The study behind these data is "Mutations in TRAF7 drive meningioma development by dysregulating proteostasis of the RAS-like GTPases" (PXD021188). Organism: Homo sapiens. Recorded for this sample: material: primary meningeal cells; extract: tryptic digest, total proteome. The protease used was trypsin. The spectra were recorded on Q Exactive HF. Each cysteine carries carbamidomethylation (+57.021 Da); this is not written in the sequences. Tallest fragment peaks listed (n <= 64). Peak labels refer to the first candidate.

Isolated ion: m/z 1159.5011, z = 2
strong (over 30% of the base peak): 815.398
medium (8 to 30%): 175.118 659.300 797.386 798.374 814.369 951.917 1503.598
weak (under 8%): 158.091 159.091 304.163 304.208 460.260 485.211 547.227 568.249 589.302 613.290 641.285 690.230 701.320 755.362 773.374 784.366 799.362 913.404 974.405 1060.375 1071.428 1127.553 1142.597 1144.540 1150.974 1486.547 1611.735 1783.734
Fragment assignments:
175.118,y(1) +R
304.163,y(2) +E
460.260,y(3) +R
589.302,y(4) +E
815.398,y(6) +PE
1144.540,y(9) +TID
951.917,y(15)(2+)
690.230,b(5)
1060.375,b(8) +PSW
1503.598,b(12)
158.091,y(1)-17
701.320,y(5)-17
797.386,y(6)-18
798.374,y(6)-17
913.404,y(7)-17
1611.735,y(13)-17
1486.547,b(12)-17
1150.974,prec-17(2+)
485.211,internal-PSWN
641.285,internal-PEERE
159.091,Imm-W
Call: WNDNCPSWNTIDPEERER
Reliability: 0.99
Alternatives: none
Modified residues: only the fixed ones | Chemical formula: C97H140N30O35S | Share of listed intensity explained: 79% | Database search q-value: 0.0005 | Taxon: Homo sapiens | Residues the ladder does not order: W1-D3, N4-C5, P6-W8, T10-D12, P13-E14